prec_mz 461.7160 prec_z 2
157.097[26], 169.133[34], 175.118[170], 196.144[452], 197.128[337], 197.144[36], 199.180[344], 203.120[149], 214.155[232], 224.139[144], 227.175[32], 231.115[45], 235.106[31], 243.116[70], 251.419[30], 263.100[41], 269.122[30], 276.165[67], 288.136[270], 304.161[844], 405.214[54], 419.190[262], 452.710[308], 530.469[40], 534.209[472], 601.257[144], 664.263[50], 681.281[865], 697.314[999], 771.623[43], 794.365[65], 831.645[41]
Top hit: QIFDDER
Estimated confidence: 0.99
Molecular formula: C39H59N11O15
Backbone bonds with an ion: 6 of 6
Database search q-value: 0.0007
Source protein: Unconventional myosin-Id (MYO1D, O94832)
Species: Homo sapiens
Measured neutral mass: 921.417 Da
Specificity: one end was not made by the enzyme
Peak identities: 175.118 -> y1, 304.161 -> y2, 419.190 -> y3, 534.209 -> y4, 681.281 -> y5, 794.365 -> y6, 224.139 -> b2-H2O, 601.257 -> b5-H2O, 214.155 -> a2, 452.710 -> prec-H2O^2, 235.106 -> internal-FD-CO, 263.100 -> internal-FD

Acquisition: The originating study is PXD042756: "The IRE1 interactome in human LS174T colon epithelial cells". Sample species: Homo sapiens. Sample details: strain: LS174T; material: colon epithelial cell line. Digestion enzyme: trypsin. Mass spectrometer used: Q Exactive. These are deconvoluted peaks, so an ion of higher charge, the precursor included, can appear at its 1+ m/z.